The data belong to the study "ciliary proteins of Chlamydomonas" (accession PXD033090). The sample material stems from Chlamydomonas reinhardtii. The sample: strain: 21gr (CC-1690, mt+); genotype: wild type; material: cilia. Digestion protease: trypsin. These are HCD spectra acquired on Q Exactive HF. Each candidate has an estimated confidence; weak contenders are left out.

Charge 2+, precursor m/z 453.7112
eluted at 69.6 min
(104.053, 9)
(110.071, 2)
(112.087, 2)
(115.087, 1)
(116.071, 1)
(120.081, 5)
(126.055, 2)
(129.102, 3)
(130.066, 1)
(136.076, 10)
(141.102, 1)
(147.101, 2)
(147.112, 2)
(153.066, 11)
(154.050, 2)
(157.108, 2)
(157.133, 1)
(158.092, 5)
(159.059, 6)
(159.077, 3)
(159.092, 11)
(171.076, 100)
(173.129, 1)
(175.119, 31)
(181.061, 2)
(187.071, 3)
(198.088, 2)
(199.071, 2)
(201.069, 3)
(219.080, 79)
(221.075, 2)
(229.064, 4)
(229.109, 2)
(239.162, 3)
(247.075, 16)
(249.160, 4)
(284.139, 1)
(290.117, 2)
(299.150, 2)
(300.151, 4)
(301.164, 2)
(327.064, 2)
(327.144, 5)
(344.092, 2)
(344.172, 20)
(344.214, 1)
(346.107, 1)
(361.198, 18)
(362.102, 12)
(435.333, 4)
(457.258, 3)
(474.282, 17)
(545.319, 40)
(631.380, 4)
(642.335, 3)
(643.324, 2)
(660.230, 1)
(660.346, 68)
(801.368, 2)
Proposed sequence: DMDAIWR
Probability correct: 0.99
Formula: C39H59N11O12S; Calculated mass: 905.4065 Da; Precursor mass error: +1.4 ppm; Explained intensity: 63%; Stretches of unproven order: D1-M2
Ion assignments: 104.053 is imm. M | 112.087 is imm. R-NH3 | 157.108 is y1-H2O | 158.092 is y1-NH3 | 159.077 is internal-DA-CO | 159.092 is imm. W | 175.119 is y1 | 187.071 is internal-DA | 219.080 is a2 | 229.064 is b2-H2O | 247.075 is b2 | 344.092 is b3-H2O | 344.172 is y2-NH3 | 361.198 is y2 | 362.102 is b3 | 457.258 is y3-NH3 | 474.282 is y3 | 545.319 is y4 | 642.335 is y5-H2O | 643.324 is y5-NH3 | 660.346 is y5